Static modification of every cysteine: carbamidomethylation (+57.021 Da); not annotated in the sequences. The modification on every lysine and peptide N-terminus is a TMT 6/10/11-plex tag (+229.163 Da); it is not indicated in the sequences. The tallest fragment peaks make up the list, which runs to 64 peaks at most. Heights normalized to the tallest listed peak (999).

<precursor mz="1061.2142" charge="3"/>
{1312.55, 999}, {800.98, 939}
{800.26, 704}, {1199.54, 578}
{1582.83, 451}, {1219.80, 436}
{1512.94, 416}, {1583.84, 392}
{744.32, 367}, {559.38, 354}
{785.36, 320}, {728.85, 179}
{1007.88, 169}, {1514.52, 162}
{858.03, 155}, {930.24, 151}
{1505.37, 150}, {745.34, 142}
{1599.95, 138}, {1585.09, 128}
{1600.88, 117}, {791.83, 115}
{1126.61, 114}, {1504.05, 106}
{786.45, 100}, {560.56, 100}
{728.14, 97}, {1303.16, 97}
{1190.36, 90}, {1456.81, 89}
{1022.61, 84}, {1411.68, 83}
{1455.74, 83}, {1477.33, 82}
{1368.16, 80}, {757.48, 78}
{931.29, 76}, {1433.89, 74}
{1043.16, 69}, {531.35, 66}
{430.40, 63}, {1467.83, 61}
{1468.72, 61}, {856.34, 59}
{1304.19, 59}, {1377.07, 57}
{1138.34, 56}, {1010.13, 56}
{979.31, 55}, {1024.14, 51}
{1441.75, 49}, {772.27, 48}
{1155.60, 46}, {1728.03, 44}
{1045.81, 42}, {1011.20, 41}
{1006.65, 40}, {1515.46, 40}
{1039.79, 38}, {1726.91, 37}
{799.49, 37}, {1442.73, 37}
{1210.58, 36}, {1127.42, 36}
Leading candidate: SLEPEPQQSLEDGSPAKGEPSQAWR - 99%
Modified residues: only the fixed ones; Molecular formula: C132[13C]8H219N35[15N]2O47; Precursor mass error: +3.6 ppm; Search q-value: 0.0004; Taxon: Homo sapiens; Precursor neutral mass: 3180.621 Da; Order not fixed by the main ion series: S1-L2, P4-E5, P6-Q8, L10-E11, P15-K17, G18-E19, P20-A23
Labelled peaks:
744.32 → y6+
930.24 → y8+
1455.74 → y11+
728.85 → y11++
772.27 → y12++
1599.95 → y13+
800.26 → y13++
858.03 → y14++
979.31 → y16++
1022.61 → y17++
1199.54 → y20++
1312.55 → y22++
430.40 → b2+
559.38 → b3+
785.36 → b5+
1467.83 → b11+
1582.83 → b12+
1726.91 → b14+
1126.61 → b17++
1219.80 → b19++
1411.68 → b23++
1504.05 → b24++
856.34 → y7-NH3+
1190.36 → y20-H2O++
1210.58 → b19-H2O++
531.35 → a3+
757.48 → a5+
1368.16 → y23-NH3++ or y23-H2O++
560.56 → b3+ M+1
745.34 → y6+ M+1
786.45 → b5+ M+1
931.29 → y8+ M+1
1456.81 → y11+ M+1
1468.72 → b11+ M+1
1583.84 → b12+ M+1
1600.88 → y13+ M+1
1728.03 → b14+ M+1

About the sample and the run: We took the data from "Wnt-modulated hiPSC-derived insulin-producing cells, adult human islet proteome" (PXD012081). Organism(s): Homo sapiens. Digest: trypsin. Which instrument and fragmentation? Orbitrap Fusion and CID. Fragment masses are of low resolution, good to about 0.5 m/z.